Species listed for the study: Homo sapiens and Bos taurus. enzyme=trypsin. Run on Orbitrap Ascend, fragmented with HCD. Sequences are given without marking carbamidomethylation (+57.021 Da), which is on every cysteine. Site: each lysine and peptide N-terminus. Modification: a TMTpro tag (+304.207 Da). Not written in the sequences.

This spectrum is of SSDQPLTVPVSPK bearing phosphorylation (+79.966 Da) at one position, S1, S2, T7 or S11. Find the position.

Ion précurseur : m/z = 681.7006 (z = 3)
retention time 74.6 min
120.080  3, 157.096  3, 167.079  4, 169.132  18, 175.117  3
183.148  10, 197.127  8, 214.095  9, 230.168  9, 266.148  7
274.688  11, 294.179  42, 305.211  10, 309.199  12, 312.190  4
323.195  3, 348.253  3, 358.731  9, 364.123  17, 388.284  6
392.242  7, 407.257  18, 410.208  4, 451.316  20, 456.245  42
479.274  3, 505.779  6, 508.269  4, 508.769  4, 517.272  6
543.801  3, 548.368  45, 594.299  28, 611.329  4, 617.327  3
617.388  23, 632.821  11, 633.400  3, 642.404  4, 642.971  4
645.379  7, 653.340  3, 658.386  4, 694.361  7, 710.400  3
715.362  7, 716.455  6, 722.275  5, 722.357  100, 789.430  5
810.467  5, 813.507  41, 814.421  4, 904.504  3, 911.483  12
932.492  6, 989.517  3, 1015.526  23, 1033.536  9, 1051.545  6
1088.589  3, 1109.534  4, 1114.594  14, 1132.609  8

The modification is on S11: SSDQPLTVPVS[Phospho]PK. The evidence from y5^2+ at 456.245, y5 at 911.483 and b7 at 1033.536 fits S11 and not T7. The site that agrees with y5^2+ at 456.245, b3 at 594.299 and b4 at 722.357 is S11 and not S2. On the basis of y5^2+ at 456.245, b3 at 594.299 and b4 at 722.357, the site that fits is S11, not S1.

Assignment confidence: secure
Ions assigned: 169.132 VP-CO internal; 197.127 VP internal; 274.688 y2^2+; 294.179 PLT-H2O internal; 305.211 whole tag; 309.199 y3-H3PO4^2+; 312.190 PLT internal; 358.731 y4-H3PO4^2+; 364.123 PVS[Phospho] internal; 392.242 b1; 407.257 y5-H3PO4^2+; 451.316 y1; 456.245 y5^2+; 479.274 b2; 505.779 y6^2+; 548.368 y2; 594.299 b3; 617.388 y3-H3PO4; 694.361 a4; 715.362 y3; 716.455 y4-H3PO4; 722.357 b4; 813.507 y5-H3PO4; 911.483 y5; 932.492 b6; 1015.526 b7-H2O; 1033.536 b7; 1114.594 b8-H2O; 1132.609 b8